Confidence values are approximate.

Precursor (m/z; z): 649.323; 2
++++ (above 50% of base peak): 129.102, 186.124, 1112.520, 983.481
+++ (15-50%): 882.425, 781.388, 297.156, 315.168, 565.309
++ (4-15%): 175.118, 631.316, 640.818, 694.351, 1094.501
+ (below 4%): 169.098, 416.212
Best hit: GKETTSEGAVYR - confident
Modifications: none
Elemental formula: C54H88N16O21
Calculated mass: 1296.6310 Da
Intensity explained: 77%
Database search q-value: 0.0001
Source protein: DNA ligase (ligA, Q88F25)
Residues: 424-435
Organism: Pseudomonas putida
Fragment ions: b2 186.124, y10 1112.520, y9 983.481, y8 882.425, y7 781.388, b3-H2O 297.156, b3 315.168, y5 565.309, y1 175.118, prec-NH3^2 640.818, y6 694.351, y10-H2O 1094.501, b2-NH3 169.098, b4 416.212

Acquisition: Taxonomy: Pseudomonas putida KT2440. Sample conditions: strain: PaW85 (KT2440 isogenic); material: whole cells; genotype: truA deletion; medium: M9 glucose + casamino acids; time: mid-log phase. The protease here was trypsin. The data come from LTQ Orbitrap XL.